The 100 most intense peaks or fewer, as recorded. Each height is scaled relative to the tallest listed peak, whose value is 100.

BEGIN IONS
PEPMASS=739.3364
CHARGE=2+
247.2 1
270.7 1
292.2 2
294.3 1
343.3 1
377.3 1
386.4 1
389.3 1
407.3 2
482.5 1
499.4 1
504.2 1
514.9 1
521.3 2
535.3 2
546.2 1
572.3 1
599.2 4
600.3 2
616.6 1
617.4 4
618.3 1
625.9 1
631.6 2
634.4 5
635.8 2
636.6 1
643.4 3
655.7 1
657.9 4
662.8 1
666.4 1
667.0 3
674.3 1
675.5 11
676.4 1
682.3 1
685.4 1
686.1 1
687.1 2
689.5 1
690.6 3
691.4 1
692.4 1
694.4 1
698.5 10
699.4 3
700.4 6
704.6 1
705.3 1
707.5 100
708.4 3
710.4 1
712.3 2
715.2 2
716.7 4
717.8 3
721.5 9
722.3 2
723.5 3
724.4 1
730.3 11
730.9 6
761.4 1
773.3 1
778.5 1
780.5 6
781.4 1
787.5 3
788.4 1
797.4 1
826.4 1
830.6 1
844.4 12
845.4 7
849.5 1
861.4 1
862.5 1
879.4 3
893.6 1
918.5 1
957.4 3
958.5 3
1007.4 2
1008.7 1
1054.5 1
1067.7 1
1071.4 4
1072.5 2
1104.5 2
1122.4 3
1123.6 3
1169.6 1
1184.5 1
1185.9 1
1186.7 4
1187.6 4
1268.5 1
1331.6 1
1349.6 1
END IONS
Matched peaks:
599.2 y5
700.4 y6 +T
787.5 y7 +S
844.4 y8 +G
957.4 y9 +L
1071.4 y10 +N
1186.7 y11 +D
292.2 b2 +YK
407.3 b3 +D
521.3 b4 +N
634.4 b5 +L
879.4 b8 +GST
617.4 b5-NH3
730.3 p-H2O^2
600.3 y5+i
618.3 b5-NH3+i
788.4 y7+i
845.4 y8+i
1072.5 y10+i
Best match: YKDNLGSTGTM(ox)M(ox)K
Probability correct: 0.99
Alternatives: none found
Chemical formula: C60H100N16O23S2
Calculated monoisotopic mass: 1476.6589 Da
Precursor error: -0.4 ppm
Intensity explained: 24%
Bond coverage: 7 of 12

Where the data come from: Species in the dataset: Bathymodiolus thermophilus and Bathymodiolus azoricus. Experimental condition: material: gill tissue. Cleavage enzyme: trypsin. Fragment tolerance: 0.5 m/z.